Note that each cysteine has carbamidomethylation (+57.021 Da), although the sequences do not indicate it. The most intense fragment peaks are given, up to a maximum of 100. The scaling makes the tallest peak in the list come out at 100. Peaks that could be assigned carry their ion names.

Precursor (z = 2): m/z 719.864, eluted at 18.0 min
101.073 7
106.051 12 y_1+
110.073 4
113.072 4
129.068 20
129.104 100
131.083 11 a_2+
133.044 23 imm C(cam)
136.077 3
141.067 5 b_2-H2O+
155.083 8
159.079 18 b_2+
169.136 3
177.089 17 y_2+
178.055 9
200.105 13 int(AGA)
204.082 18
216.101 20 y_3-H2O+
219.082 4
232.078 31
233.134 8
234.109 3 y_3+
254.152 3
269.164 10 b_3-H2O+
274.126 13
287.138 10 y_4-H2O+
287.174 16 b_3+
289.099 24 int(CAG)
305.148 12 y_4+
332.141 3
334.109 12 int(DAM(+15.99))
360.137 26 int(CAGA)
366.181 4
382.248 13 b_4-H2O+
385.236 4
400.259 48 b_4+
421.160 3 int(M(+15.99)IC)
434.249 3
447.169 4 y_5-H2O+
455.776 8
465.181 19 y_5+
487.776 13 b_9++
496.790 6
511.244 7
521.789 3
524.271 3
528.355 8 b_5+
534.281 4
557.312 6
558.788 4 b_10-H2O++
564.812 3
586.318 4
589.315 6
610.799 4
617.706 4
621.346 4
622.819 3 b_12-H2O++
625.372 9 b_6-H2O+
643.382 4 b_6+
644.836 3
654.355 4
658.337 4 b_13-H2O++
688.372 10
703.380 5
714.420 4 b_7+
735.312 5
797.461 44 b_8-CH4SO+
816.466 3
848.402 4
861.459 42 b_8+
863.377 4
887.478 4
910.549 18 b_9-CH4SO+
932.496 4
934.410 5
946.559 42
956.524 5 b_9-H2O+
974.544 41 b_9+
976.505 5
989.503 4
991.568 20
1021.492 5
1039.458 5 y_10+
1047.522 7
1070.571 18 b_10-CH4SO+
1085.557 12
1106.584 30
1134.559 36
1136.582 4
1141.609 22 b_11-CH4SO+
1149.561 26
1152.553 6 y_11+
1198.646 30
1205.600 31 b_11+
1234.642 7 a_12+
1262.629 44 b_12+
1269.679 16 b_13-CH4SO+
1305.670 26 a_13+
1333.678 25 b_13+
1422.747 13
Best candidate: GTKIKDAM(+15.99)ICAGAS - 99%
Modified residues: oxidation on M8; Share of listed intensity explained: 55%; Bonds covered: 12 of 13; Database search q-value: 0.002; Protein match: Chymotrypsinogen A (P00766); Protein positions: 173-186; Measured neutral mass: 1437.713 Da; Specificity: one end was not made by the enzyme

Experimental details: The biological material was derived from Malus domestica. Recorded for this sample: extract: in-gel chymotrypsin digest. Cleavage enzyme: chymotrypsin. Run on Q Exactive.